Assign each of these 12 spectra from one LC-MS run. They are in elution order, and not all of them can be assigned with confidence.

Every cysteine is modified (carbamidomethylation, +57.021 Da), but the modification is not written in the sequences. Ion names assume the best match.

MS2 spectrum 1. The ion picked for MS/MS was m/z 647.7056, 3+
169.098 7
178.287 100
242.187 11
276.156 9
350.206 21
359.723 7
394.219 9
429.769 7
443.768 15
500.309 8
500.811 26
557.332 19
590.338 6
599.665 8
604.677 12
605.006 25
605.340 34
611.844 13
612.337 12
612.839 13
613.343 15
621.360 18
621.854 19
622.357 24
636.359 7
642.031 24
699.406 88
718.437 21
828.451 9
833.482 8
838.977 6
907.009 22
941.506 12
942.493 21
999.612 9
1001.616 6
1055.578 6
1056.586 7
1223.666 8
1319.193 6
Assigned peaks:
  276.16 y2
  699.41 y7
  350.21 y7^2
  828.45 y8
  942.49 y9
  1055.58 y10
  1223.67 y12
  612.34 y12^2
  907.01 y17^2
  605.01 y17^3
  394.22 b3
  718.44 b6
  359.72 b6^2
  443.77 b8^2
  999.61 b9
  500.31 b9^2
  557.33 b10^2
  621.85 b11^2
  833.48 b16^2
  613.34 b11-NH3^2
  642.03 precursor-NH3^3
  169.10 int(PA)
  605.34 y17^3 M+1
  612.84 y12^2 M+1
  622.36 b11^2 M+1
  1056.59 y10 M+1
Ranking: {"KHQKPVPALNQ[Deamidated]PGGIVEK": 0.90}
Calculated monoisotopic mass: 1940.0843 Da
Cleavages seen: 8 of 17

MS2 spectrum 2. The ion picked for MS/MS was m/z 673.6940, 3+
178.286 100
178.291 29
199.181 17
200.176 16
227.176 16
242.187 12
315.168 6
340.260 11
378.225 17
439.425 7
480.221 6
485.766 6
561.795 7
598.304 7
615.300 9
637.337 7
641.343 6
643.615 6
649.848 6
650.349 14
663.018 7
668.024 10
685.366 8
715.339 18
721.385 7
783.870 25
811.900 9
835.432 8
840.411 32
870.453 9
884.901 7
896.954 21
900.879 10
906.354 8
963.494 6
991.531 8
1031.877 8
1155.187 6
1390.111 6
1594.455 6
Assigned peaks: none made
Ranking: unassigned

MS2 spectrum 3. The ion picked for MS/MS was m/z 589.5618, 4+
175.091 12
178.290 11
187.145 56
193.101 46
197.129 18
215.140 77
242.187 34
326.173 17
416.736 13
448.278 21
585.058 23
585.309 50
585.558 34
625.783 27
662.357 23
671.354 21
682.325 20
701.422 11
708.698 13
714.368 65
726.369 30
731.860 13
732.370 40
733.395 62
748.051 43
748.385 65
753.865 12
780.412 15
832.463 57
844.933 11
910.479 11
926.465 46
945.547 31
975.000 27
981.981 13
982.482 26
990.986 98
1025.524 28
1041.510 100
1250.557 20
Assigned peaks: none made
Ranking: no reliable match

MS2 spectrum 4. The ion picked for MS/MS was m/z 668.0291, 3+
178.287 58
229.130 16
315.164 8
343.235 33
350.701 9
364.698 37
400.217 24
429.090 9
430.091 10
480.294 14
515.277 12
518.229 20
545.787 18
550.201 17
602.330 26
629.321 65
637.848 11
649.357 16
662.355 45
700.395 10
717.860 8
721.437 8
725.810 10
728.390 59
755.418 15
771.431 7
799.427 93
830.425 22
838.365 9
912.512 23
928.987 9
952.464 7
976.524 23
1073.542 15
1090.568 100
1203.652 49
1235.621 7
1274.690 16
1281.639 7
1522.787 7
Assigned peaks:
  343.24 y3
  480.29 y4
  721.44 y6
  976.52 y9
  1090.57 y10
  545.79 y10^2
  1203.65 y11
  602.33 y11^2
  1274.69 y12
  637.85 y12^2
  515.28 b4
  629.32 b5
  315.16 b5^2
  728.39 b6
  364.70 b6^2
  799.43 b7
  400.22 b7^2
  912.51 b8
  1281.64 b12
  1522.79 b14
  830.43 b15^2
  1073.54 y10-NH3
  700.40 a6
  771.43 a7
  662.36 precursor-NH3^3
Ranking: {"RNMINVALNN[Ammonia-loss]GTLQHPVK": 0.50, "RNMINVALN[Ammonia-loss]NGTLQHPVK": 0.20, "something unlisted": 0.30}

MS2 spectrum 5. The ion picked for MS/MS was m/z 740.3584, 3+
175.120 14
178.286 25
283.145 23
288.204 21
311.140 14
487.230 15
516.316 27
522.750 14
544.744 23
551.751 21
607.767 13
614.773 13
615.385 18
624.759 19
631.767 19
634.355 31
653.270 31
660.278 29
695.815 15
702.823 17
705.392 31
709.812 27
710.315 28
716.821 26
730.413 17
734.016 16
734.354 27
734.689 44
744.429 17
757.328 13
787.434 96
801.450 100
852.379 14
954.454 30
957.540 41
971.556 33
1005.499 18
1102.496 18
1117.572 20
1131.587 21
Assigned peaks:
  175.12 y1
  288.20 y2
  516.32 y4
  615.39 y5
  730.41 y6
  787.43 y7
  957.54 y9
  1117.57 y10
  487.23 b8^2
  1102.50 b9
  551.75 b9^2
  631.77 b10^2
  660.28 b11^2
  716.82 b12^2
  852.38 b15^2
  734.35 precursor-H2O^3
  734.69 precursor-NH3^3
Ranking: {"LHVHDE[Methyl]NNECGIGDVVEIR": 0.50, "LHVHD[Methyl]ENNECGIGDVVEIR": 0.20, "LHVHDENNE[Methyl]CGIGDVVEIR": 0.10, "something unlisted": 0.20}

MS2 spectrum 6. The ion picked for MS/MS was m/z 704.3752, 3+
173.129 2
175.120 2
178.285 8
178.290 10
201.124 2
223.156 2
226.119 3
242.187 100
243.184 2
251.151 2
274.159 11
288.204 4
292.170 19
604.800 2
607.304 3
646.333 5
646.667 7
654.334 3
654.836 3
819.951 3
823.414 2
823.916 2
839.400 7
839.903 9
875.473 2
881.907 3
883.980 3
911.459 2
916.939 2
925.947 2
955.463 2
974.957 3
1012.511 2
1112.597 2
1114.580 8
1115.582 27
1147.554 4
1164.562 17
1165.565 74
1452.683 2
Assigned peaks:
  175.12 y1
  288.20 y2
  1112.60 y10
  251.15 b2
  654.84 b12^2
  911.46 b17^2
  223.16 a2
Ranking: {"HIDAYKAPTPVDVIEGDIR with an M+2 precursor": 0.60, "something unlisted": 0.40}

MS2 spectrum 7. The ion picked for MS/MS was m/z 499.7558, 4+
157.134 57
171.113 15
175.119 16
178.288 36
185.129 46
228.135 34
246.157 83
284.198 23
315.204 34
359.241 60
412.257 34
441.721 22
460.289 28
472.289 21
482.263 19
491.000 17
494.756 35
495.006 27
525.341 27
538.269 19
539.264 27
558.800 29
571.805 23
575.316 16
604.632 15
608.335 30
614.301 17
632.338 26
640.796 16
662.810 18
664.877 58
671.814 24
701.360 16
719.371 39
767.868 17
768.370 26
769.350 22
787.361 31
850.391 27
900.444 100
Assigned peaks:
  175.12 y1
  246.16 y2
  359.24 y3
  460.29 y4
  575.32 y5
  632.34 y6
  719.37 y7
  671.81 y13^2
  185.13 b2
  284.20 b3
  412.26 b4
  525.34 b5
  850.39 b8
  701.36 y7-H2O
  662.81 y13-H2O^2
  157.13 a2
  228.14 int(VQ)
Ranking: {"AIVQLEDGVQISSGDTLAR with an aluminium ion in place of three protons (+23.958 Da) (unlocalised)": 0.90}

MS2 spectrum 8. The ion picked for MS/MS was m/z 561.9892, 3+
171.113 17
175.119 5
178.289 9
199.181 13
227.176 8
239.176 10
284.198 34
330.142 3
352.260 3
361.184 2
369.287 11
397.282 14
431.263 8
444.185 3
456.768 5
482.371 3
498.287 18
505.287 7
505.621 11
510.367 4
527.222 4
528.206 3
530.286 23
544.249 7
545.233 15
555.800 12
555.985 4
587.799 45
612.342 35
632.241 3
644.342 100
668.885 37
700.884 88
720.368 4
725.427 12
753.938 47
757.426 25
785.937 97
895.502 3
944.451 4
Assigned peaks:
  175.12 y1
  431.26 y3
  456.77 y7^2
  530.29 y8^2
  587.80 y9^2
  644.34 y10^2
  700.88 y11^2
  757.43 y12^2
  505.29 y12^3
  785.94 y13^2
  171.11 b2
  284.20 b3
  397.28 b4
  510.37 b5
  895.50 y7-NH3
  498.29 y8-CH4SO^2
  555.80 y9-CH4SO^2
  612.34 y10-CH4SO^2
  668.89 y11-CH4SO^2
  725.43 y12-CH4SO^2
  753.94 y13-CH4SO^2
  369.29 a4
  482.37 a5
  555.99 precursor-H2O^3
  199.18 int(LL-CO)
  227.18 int(LL)
  505.62 y12^3 M+1
Ranking: {"IGLLLDM[Oxidation]PLRDIE[Methyl]R": 0.80, "something unlisted": 0.20}

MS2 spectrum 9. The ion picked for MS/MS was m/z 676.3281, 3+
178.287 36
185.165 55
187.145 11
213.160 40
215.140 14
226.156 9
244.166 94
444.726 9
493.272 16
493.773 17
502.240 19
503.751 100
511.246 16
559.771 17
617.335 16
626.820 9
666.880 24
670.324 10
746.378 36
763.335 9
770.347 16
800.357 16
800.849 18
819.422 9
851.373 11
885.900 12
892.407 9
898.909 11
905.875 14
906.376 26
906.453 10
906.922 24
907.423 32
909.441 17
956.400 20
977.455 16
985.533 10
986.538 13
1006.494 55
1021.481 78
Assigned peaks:
  244.17 y2
  617.34 y5
  746.38 y6
  909.44 y7
  1006.49 y8
  503.75 y8^2
  800.85 y14^2
  851.37 y15^2
  213.16 b2
  819.42 b8
  906.45 b9
  1021.48 b10
  226.16 y2-H2O
  892.41 y7-NH3
  898.91 y16-H2O^2
  185.17 a2
  670.32 precursor-H2O^3
  187.15 int(IT-CO)
  215.14 int(IT)
  763.34 int(PYEEMI)
Ranking: {"LVITPVDGSDPYEEMIPK + an aluminium ion in place of three protons (+23.958 Da) (site open)": 0.90}

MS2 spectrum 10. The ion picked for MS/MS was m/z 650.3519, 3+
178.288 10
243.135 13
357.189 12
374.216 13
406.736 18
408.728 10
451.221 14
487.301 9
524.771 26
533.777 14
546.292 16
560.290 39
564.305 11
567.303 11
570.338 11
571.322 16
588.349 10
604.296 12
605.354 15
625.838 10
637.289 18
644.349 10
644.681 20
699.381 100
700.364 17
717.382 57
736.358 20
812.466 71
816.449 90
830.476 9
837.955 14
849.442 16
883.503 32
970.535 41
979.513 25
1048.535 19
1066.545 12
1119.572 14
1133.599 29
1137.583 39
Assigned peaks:
  374.22 y3
  487.30 y4
  588.35 y5
  699.38 y6
  812.47 y7
  406.74 y7^2
  883.50 y8
  970.54 y9
  1133.60 y10
  567.30 y10^2
  604.30 b6
  717.38 b7
  816.45 b8
  408.73 b8^2
  979.51 b9
  1066.55 b10
  533.78 b10^2
  1137.58 b11
  625.84 b12^2
  357.19 y3-NH3
  570.34 y5-H2O
  571.32 y5-NH3
  1048.54 b10-H2O
  524.77 b10-H2O^2
  1119.57 b11-H2O
  560.29 b11-H2O^2
  644.35 precursor-H2O^3
  644.68 precursor-NH3^3
Ranking: {"KSTAESIVYSALE[Dehydrated]TLAQR": 0.80, "KSTAESIVYSALET[Dehydrated]LAQR": 0.05}

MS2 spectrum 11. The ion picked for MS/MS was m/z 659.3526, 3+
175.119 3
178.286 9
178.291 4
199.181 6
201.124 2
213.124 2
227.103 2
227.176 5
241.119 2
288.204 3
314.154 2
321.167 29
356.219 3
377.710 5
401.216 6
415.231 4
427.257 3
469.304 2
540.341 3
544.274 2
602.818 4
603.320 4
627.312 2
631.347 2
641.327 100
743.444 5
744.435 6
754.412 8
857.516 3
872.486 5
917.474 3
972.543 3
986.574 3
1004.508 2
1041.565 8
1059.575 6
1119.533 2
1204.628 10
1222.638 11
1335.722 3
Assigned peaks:
  175.12 y1
  415.23 y3
  544.27 y4
  641.33 y5
  321.17 y5^2
  754.41 y6
  377.71 y6^2
  917.47 y7
  1004.51 y8
  1119.53 y9
  227.18 b2
  356.22 b3
  469.30 b4
  540.34 b5
  744.44 b7
  857.52 b8
  972.54 b9
  1059.58 b10
  1222.64 b11
  1335.72 b12
  1041.57 b10-H2O
  1204.63 b11-H2O
  199.18 a2
  213.12 int(PE[Methyl]-CO)
  227.10 int(PE)
  241.12 int(PE[Methyl])
  427.26 int(LELA)
Ranking: {"ILELAGFLDSYIPEPE[Methyl]R": 0.45, "ILELAGFLDSYIPE[Methyl]PER": 0.45}

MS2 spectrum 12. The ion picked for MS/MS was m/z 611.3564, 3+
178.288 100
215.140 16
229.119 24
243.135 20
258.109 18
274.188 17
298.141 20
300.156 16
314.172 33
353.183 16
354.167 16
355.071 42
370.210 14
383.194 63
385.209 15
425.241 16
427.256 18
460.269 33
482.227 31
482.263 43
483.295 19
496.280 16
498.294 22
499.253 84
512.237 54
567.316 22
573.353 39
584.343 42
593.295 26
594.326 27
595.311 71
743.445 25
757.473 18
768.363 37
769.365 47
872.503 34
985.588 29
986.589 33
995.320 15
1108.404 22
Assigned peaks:
  274.19 y2
  460.27 y3
  573.35 y4
  757.47 y6
  872.50 y7
  985.59 y8
  986.59 y8 M+1
Ranking: {"IFITGNTVIDALLWVR with an M+1 precursor": 0.90}
Calculated monoisotopic mass: 1830.0404 Da
Cleavages seen: 6 of 15

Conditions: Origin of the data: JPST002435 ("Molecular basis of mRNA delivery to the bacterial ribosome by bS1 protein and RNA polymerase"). In terms of species, the sample is from Escherichia coli. The study examines how the 30S ribosomal subunit is recruited to mRNAs by ribosomal protein bS1 and RNA polymerase, combining cryo-EM, single-molecule fluorescence and whole-cell cross-linking mass spectrometry. These runs are peptide size-exclusion fractions of one cross-linked E. coli sample enriched by RNA polymerase (RpoB) pull-down, each injected once or twice. Sample conditions: fraction: peptide SEC fraction 9. Digest: trypsin. Spectra were recorded on Orbitrap Fusion Lumos using HCD fragmentation.